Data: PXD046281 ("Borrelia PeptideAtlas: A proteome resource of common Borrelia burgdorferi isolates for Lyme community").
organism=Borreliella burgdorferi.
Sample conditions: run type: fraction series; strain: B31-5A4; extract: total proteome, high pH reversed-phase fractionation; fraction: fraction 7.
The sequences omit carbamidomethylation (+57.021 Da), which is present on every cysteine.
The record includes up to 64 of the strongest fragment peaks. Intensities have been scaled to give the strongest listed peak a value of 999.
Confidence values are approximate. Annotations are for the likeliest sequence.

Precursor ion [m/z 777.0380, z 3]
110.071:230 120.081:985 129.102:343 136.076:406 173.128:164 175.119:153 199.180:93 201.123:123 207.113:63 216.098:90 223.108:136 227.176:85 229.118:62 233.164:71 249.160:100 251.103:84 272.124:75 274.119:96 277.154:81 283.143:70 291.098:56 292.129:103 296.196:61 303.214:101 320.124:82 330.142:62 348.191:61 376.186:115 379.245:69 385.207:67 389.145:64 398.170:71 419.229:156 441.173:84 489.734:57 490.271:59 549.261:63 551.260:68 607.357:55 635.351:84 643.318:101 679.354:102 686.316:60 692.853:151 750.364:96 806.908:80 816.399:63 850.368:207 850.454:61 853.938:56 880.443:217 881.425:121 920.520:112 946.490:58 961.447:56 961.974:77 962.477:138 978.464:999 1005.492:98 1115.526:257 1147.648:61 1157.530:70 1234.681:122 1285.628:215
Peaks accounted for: 110.07 [Imm-H], 120.08 [Imm-F], 129.10 [y1-H2O], 136.08 [Imm-Y], 201.12 [internal-LD-CO], 223.11 [internal-SY-CO], 229.12 [internal-LD], 251.10 [internal-SY], 272.12 [internal-DVG], 292.13 [a3], 303.21 [y2], 320.12 [b3], 376.19 [internal-FLD], 385.21 [internal-LDVG], 389.15 [b4-H2O], 398.17 [internal-FSY], 489.73 [y8++], 549.26 [y9-H2O++], 643.32 [y11++], 679.35 [y5], 692.85 [y12++], 750.36 [y13++], 806.91 [y14++], 880.44 [y15++], 961.45 [y8-NH3], 961.97 [y16++], 962.48 [y16++ isotope], 978.46 [y8], 1005.49 [y17++], 1115.53 [y9], 1285.63 [y11]
Assignment: N[+0.9840]GFSYFLDVGLHPSDFNDRK
Confidence: 95%
Other candidates: n/a
Mods: deamidation on N1 | Molecular formula: C106H149N27O33 | Bond coverage: 11 of 19 | Observed mass: 2328.092 Da | Order not fixed by the main ion series: N1-F3, G10-L11, P13-D15, F16-D18, R19-K20